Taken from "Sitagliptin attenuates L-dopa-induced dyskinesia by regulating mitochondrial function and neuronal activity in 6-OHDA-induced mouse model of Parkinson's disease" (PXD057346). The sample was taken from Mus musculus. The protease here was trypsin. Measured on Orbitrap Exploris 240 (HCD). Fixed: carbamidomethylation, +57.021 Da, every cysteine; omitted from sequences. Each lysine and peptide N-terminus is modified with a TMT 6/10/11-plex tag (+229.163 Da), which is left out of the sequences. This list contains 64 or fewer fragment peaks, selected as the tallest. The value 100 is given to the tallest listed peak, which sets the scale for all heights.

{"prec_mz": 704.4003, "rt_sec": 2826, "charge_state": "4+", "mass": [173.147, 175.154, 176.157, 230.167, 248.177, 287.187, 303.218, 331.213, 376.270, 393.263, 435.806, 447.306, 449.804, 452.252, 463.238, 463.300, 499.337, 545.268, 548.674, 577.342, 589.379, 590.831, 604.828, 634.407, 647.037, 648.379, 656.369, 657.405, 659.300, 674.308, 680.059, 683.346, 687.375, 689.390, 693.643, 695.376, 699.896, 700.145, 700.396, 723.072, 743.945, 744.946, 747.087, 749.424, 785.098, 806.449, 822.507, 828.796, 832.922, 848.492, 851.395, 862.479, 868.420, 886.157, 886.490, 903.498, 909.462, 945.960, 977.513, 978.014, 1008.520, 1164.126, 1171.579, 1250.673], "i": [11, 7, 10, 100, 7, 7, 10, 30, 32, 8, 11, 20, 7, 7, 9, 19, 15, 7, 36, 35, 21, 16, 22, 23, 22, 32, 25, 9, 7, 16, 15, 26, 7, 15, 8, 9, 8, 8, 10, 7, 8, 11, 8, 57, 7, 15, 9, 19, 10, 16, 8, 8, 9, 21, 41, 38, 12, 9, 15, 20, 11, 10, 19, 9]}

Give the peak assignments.
| m/z | ion |
|---|---|
| 376.270 | y1+ |
| 463.300 | y2+ |
| 577.342 | y3+ |
| 648.379 | y4+ |
| 749.424 | y5+ |
| 848.492 | y6+ |
| 1008.520 | y7+ |
| 1171.579 | y8+ |
| 909.462 | y12++ |
| 828.796 | y16+++ |
| 331.213 | b1+ |
| 393.263 | b3++ |
| 449.804 | b4++ |
| 499.337 | b5++ |
| 822.507 | b9++ |
| 548.674 | b9+++ |
| 656.369 | b11+++ |
| 689.390 | b12+++ |
| 723.072 | b13+++ |
| 303.218 | a1+ |
| 699.896 | p-H2O++++ |
| 700.145 | p-NH3++++ |
| 230.167 | whole tag |
| 700.396 | p-NH3++++ isotope |

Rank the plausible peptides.
TPKIVSSKDYCVTANSK (secure, 99%)